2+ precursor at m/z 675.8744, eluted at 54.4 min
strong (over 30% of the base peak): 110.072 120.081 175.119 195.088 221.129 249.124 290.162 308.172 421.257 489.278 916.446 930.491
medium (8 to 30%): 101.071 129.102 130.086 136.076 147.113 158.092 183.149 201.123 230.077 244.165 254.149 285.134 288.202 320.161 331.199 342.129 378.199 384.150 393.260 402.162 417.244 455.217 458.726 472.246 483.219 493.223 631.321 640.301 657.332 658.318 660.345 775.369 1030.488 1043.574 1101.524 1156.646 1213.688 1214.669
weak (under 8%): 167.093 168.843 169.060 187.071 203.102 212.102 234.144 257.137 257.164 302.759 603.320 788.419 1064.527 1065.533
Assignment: HGLIPNLLDSGSK (confident, 99%)
Monoisotopic mass: 1349.7303 Da
Error: +2.9 ppm
Bond coverage: 8 of 12
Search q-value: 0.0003
Order not fixed by the main ion series: P5-L8, S10-G11
Ion assignments:
147.113	y1
234.144	y2
378.199	y4
493.223	y5
930.491	y9
1043.574	y10
1213.688	y12
195.088	b2
308.172	b3
421.257	b4
129.102	y1-H2O
130.086	y1-NH3
290.162	b3-H2O
167.093	a2
393.260	a4
110.072	H immonium

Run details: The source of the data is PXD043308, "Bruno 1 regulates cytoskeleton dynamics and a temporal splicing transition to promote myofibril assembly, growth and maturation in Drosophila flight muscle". Taxon: Drosophila melanogaster. Dissected flight muscle (30 flies per sample) processed with iST kit (trypsin); peptides separated on 25 cm C18 nanoLC column, 100 min gradient; Q Exactive HF, data-dependent top-10 acquisition, label-free. Conditions of this sample: material: flight muscle. The digesting enzyme was trypsin. MS instrument: Q Exactive HF | fragmentation: HCD.